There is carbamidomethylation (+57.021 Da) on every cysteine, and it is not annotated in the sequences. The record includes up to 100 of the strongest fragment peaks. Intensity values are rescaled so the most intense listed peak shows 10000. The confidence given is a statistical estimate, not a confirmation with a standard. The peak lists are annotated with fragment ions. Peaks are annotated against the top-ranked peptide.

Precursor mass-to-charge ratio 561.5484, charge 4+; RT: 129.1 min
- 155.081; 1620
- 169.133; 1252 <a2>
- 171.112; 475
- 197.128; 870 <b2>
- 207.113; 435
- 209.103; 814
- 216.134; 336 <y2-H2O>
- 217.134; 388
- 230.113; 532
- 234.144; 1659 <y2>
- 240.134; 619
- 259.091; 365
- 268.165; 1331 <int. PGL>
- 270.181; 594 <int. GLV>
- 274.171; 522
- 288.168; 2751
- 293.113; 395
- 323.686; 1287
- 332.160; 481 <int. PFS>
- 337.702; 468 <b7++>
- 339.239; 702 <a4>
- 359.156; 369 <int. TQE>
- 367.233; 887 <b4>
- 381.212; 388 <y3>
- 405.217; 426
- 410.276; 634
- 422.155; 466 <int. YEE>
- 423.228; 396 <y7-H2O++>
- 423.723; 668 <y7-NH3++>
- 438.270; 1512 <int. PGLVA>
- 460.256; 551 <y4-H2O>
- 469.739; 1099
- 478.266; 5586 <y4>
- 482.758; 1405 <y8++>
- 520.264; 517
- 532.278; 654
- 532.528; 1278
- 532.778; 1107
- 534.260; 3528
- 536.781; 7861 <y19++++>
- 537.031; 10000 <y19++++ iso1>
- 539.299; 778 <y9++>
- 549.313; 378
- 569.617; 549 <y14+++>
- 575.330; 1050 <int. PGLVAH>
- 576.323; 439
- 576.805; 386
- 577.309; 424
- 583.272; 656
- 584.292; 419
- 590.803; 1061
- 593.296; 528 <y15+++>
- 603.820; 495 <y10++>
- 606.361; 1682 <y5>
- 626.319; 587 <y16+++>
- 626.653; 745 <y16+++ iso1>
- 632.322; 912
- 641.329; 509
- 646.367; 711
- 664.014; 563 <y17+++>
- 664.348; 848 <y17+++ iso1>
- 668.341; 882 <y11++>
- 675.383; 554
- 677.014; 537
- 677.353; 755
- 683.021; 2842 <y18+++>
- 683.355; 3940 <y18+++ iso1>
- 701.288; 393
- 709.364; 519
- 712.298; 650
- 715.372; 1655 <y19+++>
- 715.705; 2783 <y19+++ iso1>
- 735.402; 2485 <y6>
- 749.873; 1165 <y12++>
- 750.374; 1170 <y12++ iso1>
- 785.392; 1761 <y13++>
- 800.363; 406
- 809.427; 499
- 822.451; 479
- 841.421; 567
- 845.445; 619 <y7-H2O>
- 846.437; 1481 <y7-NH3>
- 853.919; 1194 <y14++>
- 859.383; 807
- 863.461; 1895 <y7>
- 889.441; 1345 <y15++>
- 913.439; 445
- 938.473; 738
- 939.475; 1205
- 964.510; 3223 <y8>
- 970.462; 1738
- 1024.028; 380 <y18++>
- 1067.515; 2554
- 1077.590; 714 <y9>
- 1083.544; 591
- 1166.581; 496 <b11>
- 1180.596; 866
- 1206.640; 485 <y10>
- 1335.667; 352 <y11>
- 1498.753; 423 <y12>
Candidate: VPGLVAHAYEELTQEKPFSK, very strong
Mods: none
Elemental formula: C103H159N25O31
Precursor error: +0.5 ppm
Matched intensity: 66%
Protein match: citrate synthase (unknown stereospecificity) (gltA, O66541)
Location: 216-235
Measured neutral mass: 2242.164 Da
Order not fixed by the main ion series: S19-K20

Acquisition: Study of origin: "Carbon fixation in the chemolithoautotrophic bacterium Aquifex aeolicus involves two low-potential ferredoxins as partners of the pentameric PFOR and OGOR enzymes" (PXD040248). The analysed material came from Aquifex aeolicus. Conditions of this sample: strain: VF5; material: cells; medium: SME mineral medium with thiosulfate under H2/CO2; time: late exponential phase; extract: total protein extract (5% SDS), S-Trap digestion. The protease used was trypsin. Tandem mass spectra were obtained on Q Exactive by means of HCD fragmentation.